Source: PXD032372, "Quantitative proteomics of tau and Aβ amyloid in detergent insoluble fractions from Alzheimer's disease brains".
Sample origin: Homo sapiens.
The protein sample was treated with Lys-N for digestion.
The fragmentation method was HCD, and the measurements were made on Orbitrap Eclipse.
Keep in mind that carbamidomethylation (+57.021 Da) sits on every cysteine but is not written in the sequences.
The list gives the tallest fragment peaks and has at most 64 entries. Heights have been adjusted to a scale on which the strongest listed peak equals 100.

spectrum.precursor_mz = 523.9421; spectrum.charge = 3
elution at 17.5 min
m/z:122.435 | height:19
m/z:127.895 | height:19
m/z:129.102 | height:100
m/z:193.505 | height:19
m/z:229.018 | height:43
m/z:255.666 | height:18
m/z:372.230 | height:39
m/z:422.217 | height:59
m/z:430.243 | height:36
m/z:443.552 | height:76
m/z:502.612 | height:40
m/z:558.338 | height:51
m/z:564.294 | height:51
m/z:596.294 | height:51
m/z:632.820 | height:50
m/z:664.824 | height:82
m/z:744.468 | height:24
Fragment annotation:
  372.230 y(7)++
  430.243 y(4)
  443.552 y(12)+++
  502.612 precursor-CH4SO+++
  558.338 y(5)
  564.294 y(11)-CH4SO++
  596.294 y(11)++
  664.824 y(12)++
Putative peptide: KIHADM[Oxidation]DGKKTPRG [0.90]
Molecular formula: C65H112N22O21S
Precursor mass error: -3.1 ppm
Intensity explained: 55%
Bonds covered: 5 of 13
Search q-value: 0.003
Protein match: PH and SEC7 domain-containing protein 3 (PSD3, Q9NYI0)
Residues: 795-808
Order not shown by the fragments: K1-I2, A4-D7, G8-K9, T11-G14